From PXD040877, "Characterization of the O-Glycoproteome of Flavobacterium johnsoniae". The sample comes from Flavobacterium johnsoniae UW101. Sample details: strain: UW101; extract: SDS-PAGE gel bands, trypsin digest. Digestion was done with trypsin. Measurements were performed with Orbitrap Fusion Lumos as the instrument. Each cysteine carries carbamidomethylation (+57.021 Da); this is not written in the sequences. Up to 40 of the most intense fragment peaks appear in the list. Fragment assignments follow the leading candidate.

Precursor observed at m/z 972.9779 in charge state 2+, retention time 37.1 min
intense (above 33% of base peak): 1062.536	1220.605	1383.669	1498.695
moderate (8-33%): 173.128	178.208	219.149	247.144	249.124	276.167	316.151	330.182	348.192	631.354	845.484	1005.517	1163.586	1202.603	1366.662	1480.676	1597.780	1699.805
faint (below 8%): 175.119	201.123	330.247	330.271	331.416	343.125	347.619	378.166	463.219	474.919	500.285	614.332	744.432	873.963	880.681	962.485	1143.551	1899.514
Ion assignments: y1 at 175.119, y2 at 276.167, y5 at 631.354, y6 at 744.432, y7 at 845.484, y8 at 1005.517, y9 at 1062.536, y10 at 1163.586, y11 at 1220.605, y12 at 1383.669, y13 at 1498.695, b2 at 247.144, b3 at 348.192, y4-17 at 500.285, y5-17 at 614.332, y11-18 at 1202.603, y13-18 at 1480.676, b3-18 at 330.182, a2 at 219.149, int. TV-28 at 173.128, int. TV at 201.123, int. FT at 249.124, int. TVD at 316.151, int. VDY at 378.166, int. FTVD at 463.219
Candidates, best first:
* VFTVDYGTGCTINQITR | very high, 99%
PTMs: only the fixed ones; Chemical formula: C84H133N23O28S; Error: +0.1 ppm; Explained intensity: 84%; Source protein: Hypothetical lipoprotein (Fjoh_0263, A5FNB9); Protein positions: 87-103; Observed mass: 1943.941 Da; Order taken from the database: V1-F2, N13-I15